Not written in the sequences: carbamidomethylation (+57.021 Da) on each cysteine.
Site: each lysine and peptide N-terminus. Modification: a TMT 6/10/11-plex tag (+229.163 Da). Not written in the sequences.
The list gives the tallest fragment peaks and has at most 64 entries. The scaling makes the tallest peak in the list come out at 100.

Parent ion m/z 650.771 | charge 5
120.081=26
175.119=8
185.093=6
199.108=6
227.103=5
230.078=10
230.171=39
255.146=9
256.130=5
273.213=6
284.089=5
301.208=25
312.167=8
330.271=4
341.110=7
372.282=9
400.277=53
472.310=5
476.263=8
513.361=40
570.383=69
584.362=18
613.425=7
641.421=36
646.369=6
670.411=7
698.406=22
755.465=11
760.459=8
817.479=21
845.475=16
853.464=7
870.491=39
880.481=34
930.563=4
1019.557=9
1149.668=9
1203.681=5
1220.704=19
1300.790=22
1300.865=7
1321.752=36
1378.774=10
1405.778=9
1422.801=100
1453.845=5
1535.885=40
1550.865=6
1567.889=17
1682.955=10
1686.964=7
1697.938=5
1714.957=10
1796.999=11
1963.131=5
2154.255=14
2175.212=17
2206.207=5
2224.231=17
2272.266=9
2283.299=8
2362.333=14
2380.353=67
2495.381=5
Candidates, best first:
* AVLGANDPEKNFLTTAIRPHGIFGPR: high
Matched intensity: 85%; Bonds covered: 20 of 25; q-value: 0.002; Protein: Sterol-4-alpha-carboxylate 3-dehydrogenase, decarboxylating (NSDHL, Q15738); Protein positions: 182-207; Measured neutral mass: 3248.819 Da; Stretches of unproven order: I17-R18, P19-H20, G21-I22, F23-P25
Fragment annotation:
mz,ion
120.081,F immonium
175.119,y1
199.108,PE-CO internal
227.103,PE internal
230.078,ND internal
230.171,cleaved tag
255.146,y2-NH3
273.213,a1
301.208,b1
312.167,y3-NH3
372.282,a2
400.277,b2
472.310,KN internal
476.263,y4
513.361,b3
570.383,b4
584.362,PEK internal
613.425,a5
641.421,b5
646.369,y6
698.406,PEKN internal
755.465,b6
845.475,PEKNF internal
853.464,b7-NH3
870.491,b7
880.481,y8
1019.557,y9-NH3
1149.668,y10
1203.681,y11-NH3
1220.704,y11
1321.752,y12
1405.778,y13-NH3
1422.801,y13
1453.845,b10
1535.885,y14
1550.865,b11-NH3
1567.889,b11
1682.955,y15
1686.964,a12
1697.938,b12-NH3
1714.957,b12
1796.999,y16
2154.255,y17
2283.299,y18
2362.333,y19-H2O
2380.353,y19
2495.381,y20

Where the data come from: Organism of origin: Homo sapiens. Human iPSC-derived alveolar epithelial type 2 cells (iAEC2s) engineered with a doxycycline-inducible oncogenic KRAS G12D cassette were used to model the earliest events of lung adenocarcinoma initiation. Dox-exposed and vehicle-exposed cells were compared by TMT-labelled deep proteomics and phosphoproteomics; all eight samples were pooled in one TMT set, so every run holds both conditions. Conditions of this sample: strain: iPSC line with NKX2-1 GFP and SFTPC tdTomato reporters; material: iPSC-derived alveolar epithelial type 2 cells; genotype: doxycycline-inducible KRAS G12D in AAVS1; extract: whole proteome; tmt mix: doxycycline vs vehicle. The peptides come from proteins digested with trypsin. What were the spectra measured on? Q Exactive HF-X. Multiply charged fragments may be listed at their singly charged m/z, since the data were charge-deconvoluted.